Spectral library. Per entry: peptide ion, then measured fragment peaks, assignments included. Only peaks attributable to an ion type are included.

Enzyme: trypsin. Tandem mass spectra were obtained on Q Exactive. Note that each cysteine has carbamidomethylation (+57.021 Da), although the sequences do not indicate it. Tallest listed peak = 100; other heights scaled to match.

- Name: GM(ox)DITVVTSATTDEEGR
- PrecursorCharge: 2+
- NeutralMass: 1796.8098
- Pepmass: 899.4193
| ProductMz | I(rel) (%) | ion |
| :--- | :--- | :--- |
| 1365.648 | 63 | y13 |
| 1264.607 | 26 | y12 |
| 1165.529 | 100 | y11 |
| 1066.460 | 91 | y10 |
| 965.416 | 27 | y9 |
| 878.382 | 16 | y8 |
| 807.344 | 11 | y7 |
| 490.226 | 14 | y4 |
| 320.090 | 46 | b3 |
| 232.140 | 13 | y2 |
| 205.064 | 18 | b2 |
| 175.118 | 11 | y1 |
Probability correct: 0.90

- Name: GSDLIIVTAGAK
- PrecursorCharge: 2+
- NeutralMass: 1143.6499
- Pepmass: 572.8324
| ProductMz | I(rel) (%) | ion |
| :--- | :--- | :--- |
| 772.491 | 59 | y8 |
| 659.408 | 100 | y7 |
| 546.324 | 37 | y6 |
| 447.256 | 37 | y5 |
| 373.170 | 24 | b4 |
| 346.207 | 13 | y4 |
| 345.177 | 19 | a4 |
| 275.171 | 11 | y3 |
| 260.087 | 45 | b3 |
| 242.077 | 40 | b3-H2O |
| 229.117 | 8 | internal DL |
| 227.175 | 12 | internal LI |
| 213.159 | 3 | internal IV |
| 201.123 | 38 | y2-NH3 |
| 199.180 | 29 | internal LI-CO |
| 185.164 | 20 | internal IV-CO |
| 147.113 | 17 | y1 |
| 130.086 | 7 | y1-NH3 |
Probability correct: 0.99